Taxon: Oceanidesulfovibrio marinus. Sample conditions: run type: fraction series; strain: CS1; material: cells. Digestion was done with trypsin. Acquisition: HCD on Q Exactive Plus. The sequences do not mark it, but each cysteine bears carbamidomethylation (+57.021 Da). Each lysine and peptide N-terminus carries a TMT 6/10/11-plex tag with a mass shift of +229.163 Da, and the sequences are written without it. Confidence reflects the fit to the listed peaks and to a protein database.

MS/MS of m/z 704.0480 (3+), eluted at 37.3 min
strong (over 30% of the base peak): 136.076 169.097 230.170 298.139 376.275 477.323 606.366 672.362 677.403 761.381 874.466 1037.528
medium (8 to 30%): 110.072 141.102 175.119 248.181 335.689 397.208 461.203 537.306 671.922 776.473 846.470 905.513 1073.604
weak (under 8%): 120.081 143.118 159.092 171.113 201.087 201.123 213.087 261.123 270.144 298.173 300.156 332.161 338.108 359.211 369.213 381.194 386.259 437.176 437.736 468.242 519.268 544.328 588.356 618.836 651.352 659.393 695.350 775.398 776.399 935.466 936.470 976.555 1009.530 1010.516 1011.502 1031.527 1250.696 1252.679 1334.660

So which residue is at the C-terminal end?
Lysine, symbol K.

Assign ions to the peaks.
376.275 y1 +K, 477.323 y2 +T, 606.366 y3 +E, 677.403 y4 +A, 776.473 y5 +V, 905.513 y6 +E, 976.555 y7 +A, 1073.604 y8 +P, 537.306 y8++, 618.836 y9++ +Y, 386.259 b2 +GV, 544.328 b4 +GT, 761.381 b6 +CG, 874.466 b7 +I, 1037.528 b8 +Y, 1334.660 b11 +PAE, 588.356 y3-H2O, 659.393 y4-H2O, 775.398 y12-NH3++, 846.470 a7, 1009.530 a8, 141.102 int(PA-CO), 143.118 int(GI-CO), 169.097 int(PA), 171.113 int(GI), 201.087 int(AE), 261.123 int(YP), 298.139 int(PAE), 300.156 int(AEV), 332.161 int(YPA), 397.208 int(PAEV), 461.203 int(YPAE), 468.242 int(PAEVA), 136.076 imm(Y), 230.170 intact tag

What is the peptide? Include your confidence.
#1 GVGTCGIYPAEVAETK (confidence 99%)